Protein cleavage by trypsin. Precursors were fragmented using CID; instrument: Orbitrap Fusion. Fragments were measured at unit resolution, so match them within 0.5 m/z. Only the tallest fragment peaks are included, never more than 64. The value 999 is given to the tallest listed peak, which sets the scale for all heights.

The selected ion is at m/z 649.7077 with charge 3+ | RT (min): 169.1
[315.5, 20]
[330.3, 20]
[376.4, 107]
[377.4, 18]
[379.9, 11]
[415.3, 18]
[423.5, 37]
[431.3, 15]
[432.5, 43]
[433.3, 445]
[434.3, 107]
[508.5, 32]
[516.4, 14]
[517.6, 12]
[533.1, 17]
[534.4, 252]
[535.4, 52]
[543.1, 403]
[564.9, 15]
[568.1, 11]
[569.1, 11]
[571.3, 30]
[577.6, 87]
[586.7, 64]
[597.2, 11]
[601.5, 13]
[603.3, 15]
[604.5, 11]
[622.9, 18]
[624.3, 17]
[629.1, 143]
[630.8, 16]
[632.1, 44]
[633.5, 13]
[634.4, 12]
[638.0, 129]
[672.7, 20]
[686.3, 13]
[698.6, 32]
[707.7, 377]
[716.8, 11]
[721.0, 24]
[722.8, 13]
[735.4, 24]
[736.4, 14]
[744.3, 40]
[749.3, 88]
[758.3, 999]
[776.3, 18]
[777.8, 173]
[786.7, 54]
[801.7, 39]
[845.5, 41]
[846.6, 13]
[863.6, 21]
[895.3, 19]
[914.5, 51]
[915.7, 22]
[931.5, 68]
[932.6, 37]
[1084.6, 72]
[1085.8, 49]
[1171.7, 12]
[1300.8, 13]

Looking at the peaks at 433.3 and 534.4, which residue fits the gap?
The gap comes to 101.1. The residue that fits is threonine (T), residue mass 101.0.

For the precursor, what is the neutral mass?
1946.101 Da = 3 × (m/z − 1.00728).

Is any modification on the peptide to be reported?
Affirmative: a TMT 6/10/11-plex tag on the N-terminus, acetylation on K7 and a TMT 6/10/11-plex tag on K13.

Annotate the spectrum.
376.4 = y1 +K[TMT6plex] | 433.3 = y2 +G | 534.4 = y3 +T | 863.6 = y6 +SEL | 432.5 = y6^2 | 571.3 = b3 +[TMT6plex]-DLL | 914.5 = b6 +DDL | 1084.6 = b7 +K[Acetyl] | 543.1 = b7^2 | 707.7 = b10^2 +SEL | 758.3 = b11^2 +T | 786.7 = b12^2 +G | 845.5 = y6-H2O | 508.5 = y7-H2O^2 | 577.6 = b8-H2O^2 | 749.3 = b11-H2O^2 or b11-NH3^2 | 777.8 = b12-H2O^2 or b12-NH3^2 | 377.4 = y1+i | 434.3 = y2+i | 535.4 = y3+i | 846.6 = y6-H2O+i | 915.7 = b6+i | 1085.8 = b7+i

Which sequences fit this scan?
[TMT6plex]-DLLDDLK[Acetyl]SELTGK[TMT6plex]
Estimated probability: 0.99
Other candidates: none close

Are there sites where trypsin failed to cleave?
Count: 0.